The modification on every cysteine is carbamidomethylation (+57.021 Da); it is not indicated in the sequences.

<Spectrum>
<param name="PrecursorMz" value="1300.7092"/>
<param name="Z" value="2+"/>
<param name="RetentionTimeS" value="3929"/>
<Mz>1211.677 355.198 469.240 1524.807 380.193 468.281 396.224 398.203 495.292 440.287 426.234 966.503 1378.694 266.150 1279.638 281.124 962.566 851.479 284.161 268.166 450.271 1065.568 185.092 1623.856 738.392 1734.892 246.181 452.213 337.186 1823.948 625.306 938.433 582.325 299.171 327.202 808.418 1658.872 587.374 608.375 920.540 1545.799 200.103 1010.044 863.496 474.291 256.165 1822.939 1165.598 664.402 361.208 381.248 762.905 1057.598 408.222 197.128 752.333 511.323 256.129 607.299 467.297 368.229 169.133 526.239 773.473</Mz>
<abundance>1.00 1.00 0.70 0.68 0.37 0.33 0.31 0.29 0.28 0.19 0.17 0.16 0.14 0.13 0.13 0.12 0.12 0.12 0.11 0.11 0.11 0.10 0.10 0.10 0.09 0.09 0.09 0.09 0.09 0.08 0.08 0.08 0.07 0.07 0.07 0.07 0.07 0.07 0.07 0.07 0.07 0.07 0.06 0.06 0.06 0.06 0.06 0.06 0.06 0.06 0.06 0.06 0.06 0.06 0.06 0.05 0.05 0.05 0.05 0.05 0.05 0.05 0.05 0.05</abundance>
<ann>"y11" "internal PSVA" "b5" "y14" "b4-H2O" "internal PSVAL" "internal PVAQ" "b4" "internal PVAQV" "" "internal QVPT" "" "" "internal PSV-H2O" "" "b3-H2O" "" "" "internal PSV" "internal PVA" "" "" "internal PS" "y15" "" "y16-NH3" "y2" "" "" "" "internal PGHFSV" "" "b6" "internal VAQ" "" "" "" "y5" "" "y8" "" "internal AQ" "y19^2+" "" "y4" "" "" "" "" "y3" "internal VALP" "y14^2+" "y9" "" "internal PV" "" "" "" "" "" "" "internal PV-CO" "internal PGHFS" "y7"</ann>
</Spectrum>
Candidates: {"(+43.01)-APSVALPVAQVPTDPGHFSVLLDVK": "99%"}
Modifications: carbamylation on the N-terminus | Chemical formula: C119H190N30O35 | Intensity explained: 73% | Backbone bonds with an ion: 13 of 24 | Organism: Homo sapiens

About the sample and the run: Taxon: Homo sapiens. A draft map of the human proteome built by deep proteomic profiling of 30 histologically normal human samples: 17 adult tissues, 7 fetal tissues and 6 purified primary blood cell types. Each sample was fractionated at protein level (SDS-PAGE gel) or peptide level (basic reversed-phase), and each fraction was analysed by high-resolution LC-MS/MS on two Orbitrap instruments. Experimental condition: clinical group: histologically normal; time: fetal; material: testis; extract: basic reversed-phase peptide fractionation; method: basic reversed-phase fractionation, LTQ Orbitrap Elite; fraction: 01. Protease for the digest: trypsin. Ions fragmented via HCD.